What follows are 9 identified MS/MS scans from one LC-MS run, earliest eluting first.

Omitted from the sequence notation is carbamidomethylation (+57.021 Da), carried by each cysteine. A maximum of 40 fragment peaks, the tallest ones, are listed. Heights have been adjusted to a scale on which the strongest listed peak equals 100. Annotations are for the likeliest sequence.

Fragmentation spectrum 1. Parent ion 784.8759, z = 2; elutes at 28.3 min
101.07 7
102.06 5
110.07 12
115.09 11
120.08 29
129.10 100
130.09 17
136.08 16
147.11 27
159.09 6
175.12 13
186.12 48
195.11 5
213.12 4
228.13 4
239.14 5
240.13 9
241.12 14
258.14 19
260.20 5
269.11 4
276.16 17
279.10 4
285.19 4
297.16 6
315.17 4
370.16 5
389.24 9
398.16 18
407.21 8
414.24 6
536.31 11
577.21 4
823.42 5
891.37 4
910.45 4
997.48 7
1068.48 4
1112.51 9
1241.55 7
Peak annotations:
147.11  y(1)
276.16  y(2)
389.24  y(3)
536.31  y(4)
823.42  y(7)
910.45  y(8)
997.48  y(9)
1112.51  y(10)
1241.55  y(11)
129.10  y(1)-H2O
130.09  y(1)-NH3
258.14  y(2)-H2O
115.09  a(1)
297.16  int(GKE-H2O)
315.17  int(GKE)
102.06  immonium E
120.08  immonium F
Possible identities: {"[Carbamyl]-VGKEDSSSAEFLEK": "99%"}
Backbone bonds with an ion: 9 of 13; Residues the ladder does not order: V1-K3, S8-E10

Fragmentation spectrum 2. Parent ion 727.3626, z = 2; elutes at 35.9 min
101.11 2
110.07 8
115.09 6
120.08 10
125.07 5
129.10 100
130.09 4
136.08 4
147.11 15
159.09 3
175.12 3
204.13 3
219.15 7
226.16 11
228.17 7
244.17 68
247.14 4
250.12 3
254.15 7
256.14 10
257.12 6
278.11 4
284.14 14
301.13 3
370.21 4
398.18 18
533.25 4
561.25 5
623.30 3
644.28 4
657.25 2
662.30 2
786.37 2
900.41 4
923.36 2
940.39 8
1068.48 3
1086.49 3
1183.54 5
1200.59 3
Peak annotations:
147.11  y(1)
244.17  y(2)
623.30  y(5)
786.37  y(6)
900.41  y(7)
1086.49  y(8)
1183.54  y(9)
129.10  y(1)-H2O
130.09  y(1)-NH3
226.16  y(2)-H2O
1068.48  y(8)-H2O
254.15  b(2)-NH3
115.09  a(1)
398.18  int(PWN)
561.25  int(PWNY)
662.30  int(PWNYT)
101.11  immonium K
136.08  immonium Y
159.09  immonium W
Possible identities: {"[Carbamyl]-VKPWNYTYDPK": "99%"}
Backbone bonds with an ion: 7 of 10; Residues the ladder does not order: V1-K2, T7-D9

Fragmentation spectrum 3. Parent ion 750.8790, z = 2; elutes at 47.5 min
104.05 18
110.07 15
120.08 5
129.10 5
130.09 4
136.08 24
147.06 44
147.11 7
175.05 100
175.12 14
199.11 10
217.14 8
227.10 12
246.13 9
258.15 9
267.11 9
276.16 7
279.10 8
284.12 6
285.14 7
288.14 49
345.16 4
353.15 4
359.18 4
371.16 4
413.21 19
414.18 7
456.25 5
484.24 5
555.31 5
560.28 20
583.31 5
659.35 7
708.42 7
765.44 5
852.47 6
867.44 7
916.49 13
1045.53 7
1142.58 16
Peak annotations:
147.11  y(1)
276.16  y(2)
413.21  y(3)
560.28  y(4)
659.35  y(5)
916.49  y(8)
1045.53  y(9)
1142.58  y(10)
175.05  b(1)
288.14  b(2)
359.18  b(3)
129.10  y(1)-H2O
130.09  y(1)-NH3
258.15  y(2)-H2O
147.06  a(1)
199.11  int(PE-CO)
227.10  int(PE)
267.11  int(HE)
284.12  int(PEG)
285.14  int(FH)
371.16  int(PEGS)
414.18  int(FHE)
484.24  int(PEGSL)
583.31  int(PEGSLV)
104.05  immonium M
110.07  immonium H
120.08  immonium F
Possible identities: {"[Carbamyl]-MIAPEGSLVFHEK": "99%"}
Backbone bonds with an ion: 10 of 12; Residues the ladder does not order: G6-L8

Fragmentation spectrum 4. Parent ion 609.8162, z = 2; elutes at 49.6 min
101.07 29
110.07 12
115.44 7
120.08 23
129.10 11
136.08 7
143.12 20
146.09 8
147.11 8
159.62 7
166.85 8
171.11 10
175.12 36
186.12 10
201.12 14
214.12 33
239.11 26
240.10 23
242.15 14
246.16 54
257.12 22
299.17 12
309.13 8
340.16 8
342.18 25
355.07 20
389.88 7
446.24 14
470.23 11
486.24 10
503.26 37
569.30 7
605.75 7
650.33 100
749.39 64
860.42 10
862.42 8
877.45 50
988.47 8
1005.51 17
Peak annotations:
175.12  y(1)
246.16  y(2)
446.24  y(4)
503.26  y(5)
650.33  y(6)
749.39  y(7)
877.45  y(8)
1005.51  y(9)
214.12  b(2)
342.18  b(3)
470.23  b(4)
569.30  b(5)
486.24  y(5)-NH3
186.12  a(2)
242.15  int(IQ)
257.12  int(QQ)
101.07  immonium Q
120.08  immonium F
Possible identities: {"[Carbamyl]-GIQQVFGAEAR": "99%"}
Backbone bonds with an ion: 8 of 10; Residues the ladder does not order: G1-I2, A8-E9

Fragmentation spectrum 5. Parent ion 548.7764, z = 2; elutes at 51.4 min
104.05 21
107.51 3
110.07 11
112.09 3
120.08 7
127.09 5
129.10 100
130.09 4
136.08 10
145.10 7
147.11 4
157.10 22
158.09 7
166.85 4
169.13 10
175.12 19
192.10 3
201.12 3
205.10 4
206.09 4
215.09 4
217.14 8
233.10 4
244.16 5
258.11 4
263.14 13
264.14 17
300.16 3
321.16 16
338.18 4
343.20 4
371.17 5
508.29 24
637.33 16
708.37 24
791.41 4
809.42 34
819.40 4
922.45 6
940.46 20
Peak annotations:
175.12  y(1)
338.18  y(2)
508.29  y(4)
637.33  y(5)
708.37  y(6)
809.42  y(7)
940.46  y(8)
157.10  b(1)
158.09  y(1)-NH3
321.16  y(2)-NH3
791.41  y(7)-H2O
371.17  b(3)-H2O
129.10  a(1)
205.10  int(MT-CO)
215.09  int(MT-H2O)
233.10  int(MT)
258.11  int(AEG)
300.16  int(EGL)
104.05  immonium M
112.09  immonium R-NH3
136.08  immonium Y
Possible identities: {"[Carbamyl]-IMTAEGLYR": "99%"}
Backbone bonds with an ion: 7 of 8; Residues the ladder does not order: G6-L7

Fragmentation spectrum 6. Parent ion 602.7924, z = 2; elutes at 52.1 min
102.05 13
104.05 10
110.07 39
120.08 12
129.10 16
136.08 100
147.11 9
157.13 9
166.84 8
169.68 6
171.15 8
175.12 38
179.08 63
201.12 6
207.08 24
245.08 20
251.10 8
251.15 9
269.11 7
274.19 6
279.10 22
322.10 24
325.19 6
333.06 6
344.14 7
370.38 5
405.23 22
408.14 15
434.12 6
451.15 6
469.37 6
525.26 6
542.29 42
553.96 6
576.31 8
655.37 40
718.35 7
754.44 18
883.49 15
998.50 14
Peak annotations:
175.12  y(1)
274.19  y(2)
405.23  y(3)
542.29  y(4)
655.37  y(5)
754.44  y(6)
883.49  y(7)
998.50  y(8)
207.08  b(1)
322.10  b(2)
451.15  b(3)
525.26  y(4)-NH3
179.08  a(1)
245.08  int(DE)
251.15  int(LH)
269.11  int(HM)
344.14  int(DEV)
102.05  immonium E
104.05  immonium M
110.07  immonium H
136.08  immonium Y
Possible identities: {"[Carbamyl]-YDEVLHMVR": "99%"}
Backbone bonds with an ion: 8 of 8; Residues the ladder does not order: none

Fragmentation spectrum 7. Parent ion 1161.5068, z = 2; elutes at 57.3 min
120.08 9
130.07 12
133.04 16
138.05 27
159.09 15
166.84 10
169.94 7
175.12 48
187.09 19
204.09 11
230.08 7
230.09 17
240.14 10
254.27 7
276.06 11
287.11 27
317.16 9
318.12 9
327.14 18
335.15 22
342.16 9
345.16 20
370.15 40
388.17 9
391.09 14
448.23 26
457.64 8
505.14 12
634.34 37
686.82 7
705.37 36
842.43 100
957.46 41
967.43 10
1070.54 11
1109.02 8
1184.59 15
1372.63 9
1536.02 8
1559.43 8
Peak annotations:
175.12  y(1)
335.15  y(2)
448.23  y(3)
634.34  y(5)
705.37  y(6)
842.43  y(7)
957.46  y(8)
1070.54  y(9)
1184.59  y(10)
230.09  b(1)
287.11  b(2)
388.17  b(3)
318.12  y(2)-NH3
370.15  b(3)-H2O
230.08  int(DN)
276.06  int(CD)
391.09  int(CDD)
505.14  int(CDDN)
120.08  immonium F
133.04  immonium C(cam)
159.09  immonium W
Possible identities: {"[Carbamyl]-WGTVCDDNFNIDHASVICR": "99%"}
Backbone bonds with an ion: 12 of 18; Residues the ladder does not order: V4-F9, S15-V16

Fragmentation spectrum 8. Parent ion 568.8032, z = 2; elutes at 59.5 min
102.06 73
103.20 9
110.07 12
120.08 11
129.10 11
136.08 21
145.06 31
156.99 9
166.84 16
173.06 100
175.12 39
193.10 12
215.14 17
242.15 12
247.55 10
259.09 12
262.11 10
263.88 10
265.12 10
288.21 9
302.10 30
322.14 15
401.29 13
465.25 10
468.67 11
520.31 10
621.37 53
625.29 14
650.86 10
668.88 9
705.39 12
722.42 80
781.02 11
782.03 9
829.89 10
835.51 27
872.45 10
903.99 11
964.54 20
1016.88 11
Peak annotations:
175.12  y(1)
288.21  y(2)
401.29  y(3)
621.37  y(5)
722.42  y(6)
835.51  y(7)
173.06  b(1)
302.10  b(2)
705.39  y(6)-NH3
145.06  a(1)
215.14  int(LT)
322.14  int(TGY)
102.06  immonium E
136.08  immonium Y
Possible identities: {"[Carbamyl]-EELTGYLLR": "99%"}
Backbone bonds with an ion: 7 of 8; Residues the ladder does not order: G5-Y6

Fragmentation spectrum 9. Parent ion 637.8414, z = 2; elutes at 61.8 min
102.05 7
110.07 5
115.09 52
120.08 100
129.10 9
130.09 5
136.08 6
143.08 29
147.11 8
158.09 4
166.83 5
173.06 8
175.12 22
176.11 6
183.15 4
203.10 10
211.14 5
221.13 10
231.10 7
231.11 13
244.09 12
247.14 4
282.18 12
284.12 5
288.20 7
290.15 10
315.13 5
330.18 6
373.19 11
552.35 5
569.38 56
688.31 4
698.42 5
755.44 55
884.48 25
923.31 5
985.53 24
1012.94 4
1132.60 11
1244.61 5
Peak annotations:
175.12  y(1)
288.20  y(2)
569.38  y(5)
698.42  y(6)
755.44  y(7)
884.48  y(8)
985.53  y(9)
1132.60  y(10)
143.08  b(1)
290.15  b(2)
158.09  y(1)-NH3
552.35  y(5)-NH3
373.19  b(3)-H2O
115.09  a(1)
183.15  int(PL-CO)
203.10  int(TE-CO)
211.14  int(PL)
231.10  int(TE)
282.18  int(PLA)
284.12  int(GEP)
102.05  immonium E
120.08  immonium F
Possible identities: {"[Carbamyl]-VFTEGEPLALR": "99%"}
Backbone bonds with an ion: 8 of 10; Residues the ladder does not order: P7-A9

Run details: The origin of the sample is Homo sapiens. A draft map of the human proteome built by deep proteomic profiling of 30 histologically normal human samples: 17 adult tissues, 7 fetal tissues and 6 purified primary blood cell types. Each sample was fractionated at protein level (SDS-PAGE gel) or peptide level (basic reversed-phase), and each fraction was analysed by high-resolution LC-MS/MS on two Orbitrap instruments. The sample: clinical group: histologically normal; time: adult; material: monocytes; extract: basic reversed-phase peptide fractionation; method: basic reversed-phase fractionation, LTQ Orbitrap Velos; fraction: 10. The digestion used trypsin. Fragmentation mode: HCD.